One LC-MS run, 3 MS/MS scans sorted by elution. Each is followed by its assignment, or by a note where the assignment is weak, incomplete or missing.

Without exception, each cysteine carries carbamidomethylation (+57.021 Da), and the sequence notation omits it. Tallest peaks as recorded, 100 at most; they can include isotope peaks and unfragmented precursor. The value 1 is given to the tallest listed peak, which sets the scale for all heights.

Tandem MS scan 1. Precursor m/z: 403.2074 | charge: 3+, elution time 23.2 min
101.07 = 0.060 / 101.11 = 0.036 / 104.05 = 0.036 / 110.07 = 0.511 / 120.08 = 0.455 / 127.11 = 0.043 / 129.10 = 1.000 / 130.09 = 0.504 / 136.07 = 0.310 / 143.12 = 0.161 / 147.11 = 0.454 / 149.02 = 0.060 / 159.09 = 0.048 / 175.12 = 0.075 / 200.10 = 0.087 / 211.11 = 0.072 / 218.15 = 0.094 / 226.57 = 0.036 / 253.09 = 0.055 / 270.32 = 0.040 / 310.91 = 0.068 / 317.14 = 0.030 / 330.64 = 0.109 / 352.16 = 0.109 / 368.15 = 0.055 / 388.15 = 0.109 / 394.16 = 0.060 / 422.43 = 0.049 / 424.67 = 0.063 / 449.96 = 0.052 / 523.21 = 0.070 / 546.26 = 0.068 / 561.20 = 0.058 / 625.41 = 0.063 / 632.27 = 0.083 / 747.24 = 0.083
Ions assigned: none
Best hit: none found
Precursor neutral mass: 1206.600 Da

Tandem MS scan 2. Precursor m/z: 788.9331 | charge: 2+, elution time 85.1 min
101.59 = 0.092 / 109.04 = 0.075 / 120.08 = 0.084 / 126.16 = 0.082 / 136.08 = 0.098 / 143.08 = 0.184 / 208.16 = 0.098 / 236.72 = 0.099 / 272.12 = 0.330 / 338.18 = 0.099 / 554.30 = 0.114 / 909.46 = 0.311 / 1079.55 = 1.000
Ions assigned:
m/z 272.12: b3
m/z 909.46: y7
m/z 143.08: b2
m/z 338.18: y2
m/z 136.08: imm(Y)
Best hit: AAELLGLLESLEYR
Probability: 85%
Not ruled out: nothing close
Bonds covered: 4 of 13 | Precursor neutral mass: 1575.852 Da | Stretches of unproven order: L4-L7, L8-E12, Y13-R14

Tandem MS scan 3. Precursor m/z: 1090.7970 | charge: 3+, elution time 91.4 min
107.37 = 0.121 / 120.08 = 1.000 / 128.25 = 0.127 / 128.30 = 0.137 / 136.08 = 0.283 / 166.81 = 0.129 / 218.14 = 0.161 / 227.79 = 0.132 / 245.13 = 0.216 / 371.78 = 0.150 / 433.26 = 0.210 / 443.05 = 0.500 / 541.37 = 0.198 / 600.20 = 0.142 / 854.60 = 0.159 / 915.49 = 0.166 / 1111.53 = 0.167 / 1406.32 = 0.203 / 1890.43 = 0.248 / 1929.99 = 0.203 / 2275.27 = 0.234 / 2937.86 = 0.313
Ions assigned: none
Best hit: unassigned
Precursor neutral mass: 3269.369 Da

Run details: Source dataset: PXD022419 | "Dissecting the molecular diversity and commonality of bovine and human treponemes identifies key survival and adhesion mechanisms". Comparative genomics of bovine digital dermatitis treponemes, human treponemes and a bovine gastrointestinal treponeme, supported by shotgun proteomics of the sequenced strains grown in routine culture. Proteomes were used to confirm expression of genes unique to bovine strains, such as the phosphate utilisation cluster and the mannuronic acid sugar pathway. Sample details: material: cell pellet. Digest: trypsin. Instrument: Q Exactive.